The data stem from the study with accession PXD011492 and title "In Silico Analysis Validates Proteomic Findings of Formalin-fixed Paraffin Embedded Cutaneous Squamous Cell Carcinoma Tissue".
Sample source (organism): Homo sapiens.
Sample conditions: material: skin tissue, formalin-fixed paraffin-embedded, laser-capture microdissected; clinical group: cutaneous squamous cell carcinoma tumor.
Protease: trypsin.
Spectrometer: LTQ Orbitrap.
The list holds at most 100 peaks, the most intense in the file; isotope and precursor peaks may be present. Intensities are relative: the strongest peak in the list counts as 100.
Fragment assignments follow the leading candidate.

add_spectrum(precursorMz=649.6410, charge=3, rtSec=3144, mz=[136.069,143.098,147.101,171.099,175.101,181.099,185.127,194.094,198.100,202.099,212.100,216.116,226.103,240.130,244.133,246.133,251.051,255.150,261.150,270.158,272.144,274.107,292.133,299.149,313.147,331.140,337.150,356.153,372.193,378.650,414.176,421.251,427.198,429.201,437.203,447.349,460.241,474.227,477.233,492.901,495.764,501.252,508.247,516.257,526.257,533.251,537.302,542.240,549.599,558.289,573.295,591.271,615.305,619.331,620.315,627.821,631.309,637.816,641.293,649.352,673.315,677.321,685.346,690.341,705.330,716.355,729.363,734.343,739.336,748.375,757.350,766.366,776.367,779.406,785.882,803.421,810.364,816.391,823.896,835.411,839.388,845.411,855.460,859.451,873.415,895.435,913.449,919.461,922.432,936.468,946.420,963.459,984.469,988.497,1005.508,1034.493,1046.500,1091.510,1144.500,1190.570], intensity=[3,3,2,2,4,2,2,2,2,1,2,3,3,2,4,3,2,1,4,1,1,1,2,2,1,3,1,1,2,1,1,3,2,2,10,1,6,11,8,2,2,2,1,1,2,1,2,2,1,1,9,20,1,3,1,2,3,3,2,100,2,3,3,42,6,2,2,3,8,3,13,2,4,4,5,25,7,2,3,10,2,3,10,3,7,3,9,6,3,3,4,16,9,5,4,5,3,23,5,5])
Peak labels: 244.133 -> y(2)-NH3, 261.150 -> y(2), 313.147 -> b(3)-H2O, 372.193 -> y(3)-H2O, 477.233 -> y(4), 526.257 -> internal PNSQV, 591.271 -> y(5), 673.315 -> y(6)-NH3, 690.341 -> y(6), 739.336 -> b(7)-H2O, 757.350 -> b(7), 803.421 -> y(7), 839.388 -> b(8)-NH3, 895.435 -> b(9)-H2O, 913.449 -> b(9), 946.420 -> y(8)-NH3, 963.459 -> y(8), 984.469 -> b(10), 1034.493 -> y(9), 1091.510 -> y(10), 1144.500 -> b(11), 1190.570 -> y(11)
Candidates, best first:
1) SKDPNSQVGAC(+57.02)IVNSENK, probability 90%
Elemental formula: C78H131N25O31S
Calculated mass: 1945.9164 Da
Error: -7.8 ppm
Explained intensity: 39%
Bonds covered: 9 of 17
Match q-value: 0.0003
Source protein: Deoxycytidylate deaminase (DCTD, P32321)
Observed mass: 1945.901 Da
Order not fixed by the main ion series: S1-Q7, S15-E16, N17-K18